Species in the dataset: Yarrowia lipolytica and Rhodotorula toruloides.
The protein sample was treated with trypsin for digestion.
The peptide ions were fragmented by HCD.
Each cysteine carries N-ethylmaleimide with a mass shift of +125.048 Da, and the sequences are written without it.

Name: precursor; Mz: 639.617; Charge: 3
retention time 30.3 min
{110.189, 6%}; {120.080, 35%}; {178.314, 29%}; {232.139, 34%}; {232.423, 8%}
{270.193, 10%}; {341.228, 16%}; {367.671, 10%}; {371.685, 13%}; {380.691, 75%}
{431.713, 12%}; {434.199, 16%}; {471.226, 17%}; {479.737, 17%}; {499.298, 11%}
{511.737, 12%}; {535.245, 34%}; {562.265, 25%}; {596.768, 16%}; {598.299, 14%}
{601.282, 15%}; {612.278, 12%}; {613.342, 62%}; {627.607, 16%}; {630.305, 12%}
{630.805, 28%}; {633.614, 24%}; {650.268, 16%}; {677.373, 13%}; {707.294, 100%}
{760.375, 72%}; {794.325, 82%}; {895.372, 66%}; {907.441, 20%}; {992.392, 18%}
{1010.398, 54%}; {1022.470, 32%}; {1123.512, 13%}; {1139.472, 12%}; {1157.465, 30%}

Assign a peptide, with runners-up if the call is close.
RLAGTNM(+15.99)FDTSGDTSDGR
Confidence: 99%

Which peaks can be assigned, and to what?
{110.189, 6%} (unassigned); {120.080, 35%} (immonium F); {178.314, 29%} (unassigned); {232.139, 34%} (y2); {232.423, 8%} (unassigned)
{270.193, 10%} (b2); {341.228, 16%} (b3); {367.671, 10%} (unassigned); {371.685, 13%} (b7-H2O^2); {380.691, 75%} (b7^2)
{431.713, 12%} (unassigned); {434.199, 16%} (y4); {471.226, 17%} (unassigned); {479.737, 17%} (unassigned); {499.298, 11%} (b5)
{511.737, 12%} (b9^2); {535.245, 34%} (y5); {562.265, 25%} (b10^2); {596.768, 16%} (b11-H2O^2); {598.299, 14%} (unassigned)
{601.282, 15%} (unassigned); {612.278, 12%} (unassigned); {613.342, 62%} (b6); {627.607, 16%} (unassigned); {630.305, 12%} (unassigned)
{630.805, 28%} (unassigned); {633.614, 24%} (parent-H2O^3); {650.268, 16%} (y6); {677.373, 13%} (unassigned); {707.294, 100%} (y7)
{760.375, 72%} (b7); {794.325, 82%} (y8); {895.372, 66%} (y9); {907.441, 20%} (b8); {992.392, 18%} (y10-H2O)
{1010.398, 54%} (y10); {1022.470, 32%} (b9); {1123.512, 13%} (b10); {1139.472, 12%} (unassigned); {1157.465, 30%} (y11)